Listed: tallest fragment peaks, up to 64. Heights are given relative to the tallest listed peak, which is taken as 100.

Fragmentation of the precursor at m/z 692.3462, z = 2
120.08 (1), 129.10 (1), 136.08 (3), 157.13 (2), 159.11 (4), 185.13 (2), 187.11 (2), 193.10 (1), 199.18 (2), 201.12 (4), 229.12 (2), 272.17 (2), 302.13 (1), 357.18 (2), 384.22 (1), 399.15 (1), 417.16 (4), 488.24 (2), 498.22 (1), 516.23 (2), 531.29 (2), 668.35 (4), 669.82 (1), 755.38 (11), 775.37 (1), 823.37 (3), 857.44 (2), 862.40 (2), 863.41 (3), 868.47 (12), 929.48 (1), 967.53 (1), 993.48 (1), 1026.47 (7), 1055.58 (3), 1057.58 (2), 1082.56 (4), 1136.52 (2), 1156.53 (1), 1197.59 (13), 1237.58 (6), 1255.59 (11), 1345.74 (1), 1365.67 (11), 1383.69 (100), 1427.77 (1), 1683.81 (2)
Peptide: SVDDVLSHFAQR[Label:13C(6)15N(4)]
Confidence: high, 99%
Formula: C53[13C]6H92N14[15N]4O20
Calculated monoisotopic mass: 1382.6818 Da
Error: -2.9 ppm
Explained intensity: 67%
Bond coverage: 9 of 11
Species: Homo sapiens
Precursor neutral mass: 1382.678 Da
Residues whose order the peaks leave open: S1-V2, A10-Q11
Marked peaks: 120.08 = F immonium | 159.11 = a2 | 185.13 = y1 | 187.11 = b2 | 302.13 = b3 | 384.22 = y3 | 399.15 = b4-H2O | 417.16 = b4 | 488.24 = a5 | 498.22 = b5-H2O | 516.23 = b5 | 531.29 = y4 | 668.35 = y5 | 755.38 = y6 | 868.47 = y7 | 967.53 = y8 | 1082.56 = y9 | 1197.59 = y10 | 1383.69 = precursor

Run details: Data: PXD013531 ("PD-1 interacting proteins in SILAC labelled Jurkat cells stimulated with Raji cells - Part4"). Taxon: Homo sapiens. Recorded for this sample: strain: Jurkat T cells with heavy-labelled Raji B cells; material: PD-1-OST affinity-purified complexes from cell lysate; extract: Strep-Tactin affinity purification. Digestion of the proteins employed trypsin. MS instrument: Orbitrap Fusion Lumos. These are deconvoluted peaks, so an ion of higher charge, the precursor included, can appear at its 1+ m/z.